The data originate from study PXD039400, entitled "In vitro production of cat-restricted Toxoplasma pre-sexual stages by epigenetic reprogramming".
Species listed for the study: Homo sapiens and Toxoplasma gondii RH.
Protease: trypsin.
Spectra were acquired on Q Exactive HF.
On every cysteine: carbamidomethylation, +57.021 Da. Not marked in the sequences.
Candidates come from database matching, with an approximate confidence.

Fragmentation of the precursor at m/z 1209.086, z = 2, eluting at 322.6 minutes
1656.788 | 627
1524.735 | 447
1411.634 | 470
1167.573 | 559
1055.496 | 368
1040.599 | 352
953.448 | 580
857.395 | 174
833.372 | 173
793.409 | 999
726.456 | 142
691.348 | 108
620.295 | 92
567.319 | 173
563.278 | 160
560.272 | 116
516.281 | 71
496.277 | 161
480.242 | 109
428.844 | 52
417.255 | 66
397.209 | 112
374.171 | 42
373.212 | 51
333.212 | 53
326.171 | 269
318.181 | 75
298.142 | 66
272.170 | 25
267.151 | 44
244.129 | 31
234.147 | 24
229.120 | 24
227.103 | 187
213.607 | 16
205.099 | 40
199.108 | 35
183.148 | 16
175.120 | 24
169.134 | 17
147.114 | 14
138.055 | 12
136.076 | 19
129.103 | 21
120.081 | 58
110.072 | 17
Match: FFPEVATTIEDLTCPEAYVSK - 0.99
PTMs: only the fixed ones; Monoisotopic mass: 2416.1508 Da; Bonds covered: 11 of 20; From protein: TBC domain containing protein (BN1205_067610, B9PMQ2); Location: 156-176; Organism: Toxoplasma gondii; Measured neutral mass: 2416.157 Da; Order not fixed by the main ion series: F1-A6, E10-D11, L12-T13, P15-E16
Explained peaks:
ion	m/z
y7	793.41
y8	953.45
y10	1167.57
y12	1411.63
y13	1524.74
internal-PEV	326.17
internal-PE	227.10
y5	567.32
y4	496.28
internal-PEAYV	560.27
internal-PEVA	397.21
b6	691.35
internal-PEA	298.14
immonium F	120.08
y3	333.21
internal-VATT	373.21
a2	267.15
internal-FPE	374.17
internal-PE-CO	199.11
y2	234.15
internal-EV	229.12
y1-H2O	129.10
immonium Y	136.08
y1	147.11